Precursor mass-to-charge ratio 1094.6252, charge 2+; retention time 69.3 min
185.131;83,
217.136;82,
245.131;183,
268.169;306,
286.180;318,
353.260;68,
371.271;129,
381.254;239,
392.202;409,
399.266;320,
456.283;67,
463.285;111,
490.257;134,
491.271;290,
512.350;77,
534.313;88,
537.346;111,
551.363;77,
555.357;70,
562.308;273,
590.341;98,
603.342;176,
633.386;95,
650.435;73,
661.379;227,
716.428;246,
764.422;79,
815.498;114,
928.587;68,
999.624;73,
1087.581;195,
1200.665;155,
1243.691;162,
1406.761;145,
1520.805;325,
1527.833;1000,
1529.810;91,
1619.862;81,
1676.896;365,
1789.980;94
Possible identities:
- IATLLGVNYDEALVIIDEVK: 0.99
Modified residues: none
Formula: C100H166N22O32
Theoretical neutral mass: 2187.2039 Da
Error: +14.6 ppm
Intensity explained: 49%
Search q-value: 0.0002
Observed mass: 2187.236 Da
Fragment assignments: y4 at 490.257; y5 at 603.342; y6 at 716.428; y7 at 815.498; y8 at 928.587; y9 at 999.624; y11 at 1243.691; y12 at 1406.761; y13 at 1520.805; y14 at 1619.862; y15 at 1676.896; y16 at 1789.980; b2 at 185.131; b3 at 286.180; b4 at 399.266; b5 at 512.350; b3-H2O at 268.169; b4-H2O at 381.254; b6-H2O at 551.363; b7-H2O at 650.435; a4 at 371.271

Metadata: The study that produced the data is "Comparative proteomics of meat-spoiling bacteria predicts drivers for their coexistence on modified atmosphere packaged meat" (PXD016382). The sample: material: bacterial cells; medium: meat simulation medium; time: exponential growth phase. Proteins were digested with trypsin. Acquisition details: instrument Q Exactive HF-X, fragmentation HCD.